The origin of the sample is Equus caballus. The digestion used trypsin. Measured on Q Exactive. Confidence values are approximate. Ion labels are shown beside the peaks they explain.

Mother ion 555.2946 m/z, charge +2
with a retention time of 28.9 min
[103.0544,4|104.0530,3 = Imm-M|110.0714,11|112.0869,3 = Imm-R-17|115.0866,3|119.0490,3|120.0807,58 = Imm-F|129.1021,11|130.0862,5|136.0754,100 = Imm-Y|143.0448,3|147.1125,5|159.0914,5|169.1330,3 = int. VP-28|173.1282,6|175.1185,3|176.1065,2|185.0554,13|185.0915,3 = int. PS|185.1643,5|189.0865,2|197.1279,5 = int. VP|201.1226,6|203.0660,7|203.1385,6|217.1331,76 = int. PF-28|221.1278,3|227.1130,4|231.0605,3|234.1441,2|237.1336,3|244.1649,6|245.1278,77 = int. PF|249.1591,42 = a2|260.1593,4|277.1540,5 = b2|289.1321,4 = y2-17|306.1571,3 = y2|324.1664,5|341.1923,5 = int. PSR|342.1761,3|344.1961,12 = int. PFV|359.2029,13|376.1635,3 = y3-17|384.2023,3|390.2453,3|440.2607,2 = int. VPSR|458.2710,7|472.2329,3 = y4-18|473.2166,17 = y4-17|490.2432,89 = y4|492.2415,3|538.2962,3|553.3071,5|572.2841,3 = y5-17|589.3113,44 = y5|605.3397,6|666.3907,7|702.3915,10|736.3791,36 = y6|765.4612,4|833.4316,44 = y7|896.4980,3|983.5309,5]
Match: YLPFVPSRM
Probability correct: 99%
Theoretical neutral mass: 1108.5739 Da
Mass error: +0.6 ppm
Precursor neutral mass: 1108.575 Da